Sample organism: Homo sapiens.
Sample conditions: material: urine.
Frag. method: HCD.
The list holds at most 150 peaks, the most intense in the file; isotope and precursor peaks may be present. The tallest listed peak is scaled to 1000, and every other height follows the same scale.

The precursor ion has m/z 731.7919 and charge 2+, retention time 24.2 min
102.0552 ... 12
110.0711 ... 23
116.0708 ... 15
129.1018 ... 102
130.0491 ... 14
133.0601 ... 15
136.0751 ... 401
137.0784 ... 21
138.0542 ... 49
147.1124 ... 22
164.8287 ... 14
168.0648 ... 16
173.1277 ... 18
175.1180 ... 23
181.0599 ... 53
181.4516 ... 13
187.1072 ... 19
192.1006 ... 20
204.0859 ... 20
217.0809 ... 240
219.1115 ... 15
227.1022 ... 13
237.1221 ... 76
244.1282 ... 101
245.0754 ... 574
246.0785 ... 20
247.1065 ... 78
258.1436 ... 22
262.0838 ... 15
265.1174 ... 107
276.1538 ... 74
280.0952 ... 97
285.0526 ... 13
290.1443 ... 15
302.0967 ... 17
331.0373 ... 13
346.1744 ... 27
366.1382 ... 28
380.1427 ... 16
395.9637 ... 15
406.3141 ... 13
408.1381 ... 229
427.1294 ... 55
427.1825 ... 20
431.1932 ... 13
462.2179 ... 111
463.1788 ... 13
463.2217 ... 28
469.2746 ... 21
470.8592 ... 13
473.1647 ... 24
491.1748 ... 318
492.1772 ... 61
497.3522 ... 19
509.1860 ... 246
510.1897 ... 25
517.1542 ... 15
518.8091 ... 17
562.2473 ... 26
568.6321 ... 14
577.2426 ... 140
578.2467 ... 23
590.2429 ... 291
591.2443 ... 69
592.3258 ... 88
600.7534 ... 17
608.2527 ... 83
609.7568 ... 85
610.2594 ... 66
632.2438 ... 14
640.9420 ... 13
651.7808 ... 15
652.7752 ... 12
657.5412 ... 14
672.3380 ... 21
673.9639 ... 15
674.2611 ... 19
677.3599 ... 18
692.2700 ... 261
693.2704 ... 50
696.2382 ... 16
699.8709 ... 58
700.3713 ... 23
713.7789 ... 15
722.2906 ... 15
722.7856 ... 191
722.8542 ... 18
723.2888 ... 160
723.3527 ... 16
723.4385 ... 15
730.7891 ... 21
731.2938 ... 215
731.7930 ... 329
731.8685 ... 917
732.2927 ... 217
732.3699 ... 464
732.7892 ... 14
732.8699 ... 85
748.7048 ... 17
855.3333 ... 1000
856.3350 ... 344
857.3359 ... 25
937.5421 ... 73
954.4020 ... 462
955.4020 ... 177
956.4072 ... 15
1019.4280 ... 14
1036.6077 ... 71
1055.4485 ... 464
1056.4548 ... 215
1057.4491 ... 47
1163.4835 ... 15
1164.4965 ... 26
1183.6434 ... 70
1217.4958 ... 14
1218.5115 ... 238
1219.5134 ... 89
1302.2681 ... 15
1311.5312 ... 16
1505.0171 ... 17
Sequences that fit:
- DEYTVYDDGEEK (0.99)
Molecular formula: C62H87N13O28
Calculated mass: 1461.5783 Da
Precursor error: -6.2 ppm
Backbone bonds with an ion: 9 of 11
Protein match: Vitronectin (VTN, P04004)
Protein positions: 73-84
Measured neutral mass: 1461.569 Da
Order taken from the database: D1-E2, G9-E10
Ions assigned:
855.3333 → y7
245.0754 → b2
1055.4485 → y9
954.4020 → y8
136.0751 → imm(Y)
856.3350 → y7 13C
731.7930 → precursor++
491.1748 → b4-H2O
590.2429 → b5-H2O
692.2700 → y6
509.1860 → b4
217.0809 → a2
1218.5115 → y10
408.1381 → b3
732.2927 → precursor++ 13C
1056.4548 → y9 13C
722.7856 → precursor-H2O++
955.4020 → y8 13C
723.2888 → precursor-H2O++ 13C
577.2426 → y5
462.2179 → y4
265.1174 → YT internal
129.1018 → y1-H2O
1219.5134 → y10 13C
609.7568 → y10++
608.2527 → b5
247.1065 → YT-H2O internal
237.1221 → YT-CO internal
276.1538 → y2
591.2443 → b5-H2O 13C
610.2594 → y10++ 13C
492.1772 → b4-H2O 13C
693.2704 → y6 13C
1057.4491 → y9 13C2
463.2217 → y4 13C
857.3359 → y7 13C2
510.1897 → b4 13C
578.2467 → y5 13C
147.1124 → y1
258.1436 → y2-H2O
137.0784 → imm(Y) 13C
246.0785 → b2 13C
674.2611 → y6-H2O
600.7534 → y10-H2O++
302.0967 → DGE internal
380.1427 → a3
956.4072 → y8 13C2
732.7892 → precursor++ 13C2
102.0552 → imm(E)